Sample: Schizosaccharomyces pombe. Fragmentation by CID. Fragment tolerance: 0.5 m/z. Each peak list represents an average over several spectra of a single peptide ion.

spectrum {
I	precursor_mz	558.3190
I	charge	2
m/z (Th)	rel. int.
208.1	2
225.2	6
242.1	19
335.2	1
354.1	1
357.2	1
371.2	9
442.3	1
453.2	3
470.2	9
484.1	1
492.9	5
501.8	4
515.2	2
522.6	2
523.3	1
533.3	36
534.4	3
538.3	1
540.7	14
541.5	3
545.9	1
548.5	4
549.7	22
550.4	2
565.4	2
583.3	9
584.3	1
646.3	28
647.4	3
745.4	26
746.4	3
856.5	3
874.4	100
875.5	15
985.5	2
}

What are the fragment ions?
y3 (335.2), y5 (533.3), y6 (646.3), y7 (745.4), y8 (874.4), y9++ (501.8), b2 (242.1), b3 (371.2), b4 (470.2), b5 (583.3), y5-H2O (515.2), y8-H2O (856.5), y9-H2O++ (492.9), b2-NH3 (225.2), b3-NH3 (354.1), b4-NH3 (453.2), y5 isotope (534.4), b5 isotope (584.3), y6 isotope (647.4), y7 isotope (746.4), y8 isotope (875.5)

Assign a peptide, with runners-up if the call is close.
LQEVLPTSTK
Probability: 0.99

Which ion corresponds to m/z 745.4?
You are looking at y7 at m/z 745.4, which corresponds to the last 7 residues (VLPTSTK), charge 1+.

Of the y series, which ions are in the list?
y3, y5, y6, y7, y8 and y9.